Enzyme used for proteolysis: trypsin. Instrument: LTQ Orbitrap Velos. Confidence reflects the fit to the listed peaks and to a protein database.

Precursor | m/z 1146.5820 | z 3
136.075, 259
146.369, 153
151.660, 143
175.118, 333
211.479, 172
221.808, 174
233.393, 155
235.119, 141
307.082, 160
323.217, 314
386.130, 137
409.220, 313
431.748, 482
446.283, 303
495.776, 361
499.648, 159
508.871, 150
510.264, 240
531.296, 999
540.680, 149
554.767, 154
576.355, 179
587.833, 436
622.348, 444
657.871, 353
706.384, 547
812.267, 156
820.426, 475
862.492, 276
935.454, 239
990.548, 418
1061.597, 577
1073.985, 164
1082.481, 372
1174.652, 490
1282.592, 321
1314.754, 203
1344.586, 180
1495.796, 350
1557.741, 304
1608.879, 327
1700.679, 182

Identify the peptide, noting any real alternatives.
[+304.2054]-TGLSQAQALSAYLGGSAFQTVM[+15.9949]DNPVTAYR
How sure: 99%

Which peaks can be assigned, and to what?
y1	175.12
y3	409.22
y4	510.26
y6	706.38
y7	820.43
y8	935.45
y9	1082.48
y11	1282.59
y13	1557.74
b3	576.36
b6	862.49
b7	990.55
b8	1061.60
b9	1174.65
b12	1495.80
b13	1608.88
immonium Y	136.08

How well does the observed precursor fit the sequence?
Calculated m/z: 1146.5819; error: +0.1 ppm.

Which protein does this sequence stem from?
Mitochondrial carrier (PTTT1_LOCUS53234, A0A8J9X8P5), residues 23 to 52.

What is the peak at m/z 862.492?
Identity of m/z 862.492: b6 - the first 6 residues (TGLSQA), charge 1+.

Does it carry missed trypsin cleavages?
No.